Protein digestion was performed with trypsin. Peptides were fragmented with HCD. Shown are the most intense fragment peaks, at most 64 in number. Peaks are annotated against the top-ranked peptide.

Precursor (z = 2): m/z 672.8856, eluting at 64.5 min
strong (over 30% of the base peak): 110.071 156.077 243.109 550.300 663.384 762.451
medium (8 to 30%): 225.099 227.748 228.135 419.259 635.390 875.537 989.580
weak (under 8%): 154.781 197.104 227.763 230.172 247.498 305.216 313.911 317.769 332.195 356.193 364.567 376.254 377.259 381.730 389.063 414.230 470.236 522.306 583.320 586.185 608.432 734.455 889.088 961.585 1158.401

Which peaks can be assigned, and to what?
156.077 [y(1)]; 762.451 [b(4)]; 663.384 [b(3)]; 110.071 [H immonium]; 243.109 [y(2)]; 550.300 [b(2)]; 875.537 [b(5)]; 989.580 [b(6)]; 225.099 [y(2)-H2O]; 419.259 [b(1)]; 228.135 [int(LN)]; 635.390 [a(3)]; 305.216 [intact tag]; 734.455 [a(4)]; 583.320 [y(5)]; 356.193 [y(3)]; 470.236 [y(4)]; 522.306 [a(2)]; 961.585 [a(6)]

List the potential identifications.
(+304.21)-NMLVLNLSH
How sure: secure
Not ruled out: none close

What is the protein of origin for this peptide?
Protein flightless-1 homolog (FLII, Q13045), residues 128 to 136.

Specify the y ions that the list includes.
y1, y2, y3, y4 and y5.